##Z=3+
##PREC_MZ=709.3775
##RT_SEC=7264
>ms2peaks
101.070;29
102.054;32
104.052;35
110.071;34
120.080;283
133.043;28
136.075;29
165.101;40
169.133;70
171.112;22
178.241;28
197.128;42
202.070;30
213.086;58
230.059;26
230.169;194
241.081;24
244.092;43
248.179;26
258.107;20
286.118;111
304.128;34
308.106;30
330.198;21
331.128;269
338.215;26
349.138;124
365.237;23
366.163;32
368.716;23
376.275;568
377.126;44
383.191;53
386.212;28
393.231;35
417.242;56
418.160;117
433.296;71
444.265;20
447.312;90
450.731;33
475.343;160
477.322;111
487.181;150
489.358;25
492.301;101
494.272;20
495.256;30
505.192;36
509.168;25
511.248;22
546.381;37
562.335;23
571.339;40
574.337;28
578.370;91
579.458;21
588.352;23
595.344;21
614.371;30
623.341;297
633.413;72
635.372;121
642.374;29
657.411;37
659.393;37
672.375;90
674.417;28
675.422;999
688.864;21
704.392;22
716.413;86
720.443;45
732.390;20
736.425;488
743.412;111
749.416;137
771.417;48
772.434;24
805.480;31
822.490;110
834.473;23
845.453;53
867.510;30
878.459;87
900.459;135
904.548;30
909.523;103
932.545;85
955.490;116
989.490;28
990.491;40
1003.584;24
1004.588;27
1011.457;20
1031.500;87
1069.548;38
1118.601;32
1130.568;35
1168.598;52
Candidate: (tmt)-NVQAEEMVEFSSGLK(tmt) (prob. 99%)
Mods: a TMT 6/10/11-plex tag on the N-terminus and a TMT 6/10/11-plex tag on K15
Formula: C87[13C]8H154N20[15N]2O30S
Calculated monoisotopic mass: 2125.1131 Da
Intensity explained: 22%
Protein match: ATP synthase subunit alpha (ATP5F1A, A0ABI7YD11)
Measured neutral mass: 2125.111 Da
Marked peaks: 101.070: imm. Q, 102.054: imm. E, 104.052: imm. M, 120.080: imm. F, 230.169: tag ion, 376.275: y1, 489.358: y2, 546.381: y3, 571.339: b3, 633.413: y4, 642.374: b4, 720.443: y5, 771.417: b5, 867.510: y6, 900.459: b6, 1031.500: b7, 1130.568: b8
Probably mixed in: (tmt)-YVMLPVADQENC(cam)VK(tmt) (3+, m/z 708.71): 475.343: y2, 492.301: b2, 623.341: b3, 635.372: y3, 736.425: b4, 749.416: y4, 878.459: y5, 932.545: b6, 1003.584: b7, 1118.601: b8

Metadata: This sample is of Felis catus origin. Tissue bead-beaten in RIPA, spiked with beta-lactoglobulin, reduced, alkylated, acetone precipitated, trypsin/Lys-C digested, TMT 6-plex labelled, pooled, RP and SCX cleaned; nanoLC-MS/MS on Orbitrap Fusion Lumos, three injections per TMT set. Recorded for this sample: material: kidney cortex. The digesting enzyme was trypsin. For these measurements the instrument was Orbitrap Fusion Lumos.